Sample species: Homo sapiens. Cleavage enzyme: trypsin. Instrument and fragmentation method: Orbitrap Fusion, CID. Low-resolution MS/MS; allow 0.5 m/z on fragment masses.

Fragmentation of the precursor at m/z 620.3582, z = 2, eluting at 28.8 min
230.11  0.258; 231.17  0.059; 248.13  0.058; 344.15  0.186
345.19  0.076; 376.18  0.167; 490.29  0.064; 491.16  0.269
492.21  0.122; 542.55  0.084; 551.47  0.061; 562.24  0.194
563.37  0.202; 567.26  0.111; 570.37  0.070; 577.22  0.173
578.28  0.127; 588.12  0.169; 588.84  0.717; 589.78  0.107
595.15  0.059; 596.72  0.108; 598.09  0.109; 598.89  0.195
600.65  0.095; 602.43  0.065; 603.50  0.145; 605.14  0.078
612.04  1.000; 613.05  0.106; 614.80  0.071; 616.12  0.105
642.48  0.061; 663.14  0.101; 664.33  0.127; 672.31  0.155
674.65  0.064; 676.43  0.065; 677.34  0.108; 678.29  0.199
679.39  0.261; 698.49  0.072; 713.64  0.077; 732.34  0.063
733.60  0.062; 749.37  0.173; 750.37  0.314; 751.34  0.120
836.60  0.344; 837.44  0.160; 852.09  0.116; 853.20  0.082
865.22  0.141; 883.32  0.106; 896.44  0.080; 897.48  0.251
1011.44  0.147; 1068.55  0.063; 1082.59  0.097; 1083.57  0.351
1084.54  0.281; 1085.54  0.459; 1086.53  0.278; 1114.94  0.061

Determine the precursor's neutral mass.
1238.702 Da [(m/z − 1.00728) × 2].

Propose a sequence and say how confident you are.
(tmt)-NFATSNK(tmt)
How sure: 99%
Other candidates: nothing close

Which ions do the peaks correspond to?
750.37 → b5
491.16 → b2
678.29 → y4
562.24 → b3
344.15 → b1
577.22 → y3
749.37 → y5
376.18 → y1
751.34 → b5+i
896.44 → y6
490.29 → y2

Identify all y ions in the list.
y1, y2, y3, y4, y5 and y6.

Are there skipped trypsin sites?
Zero.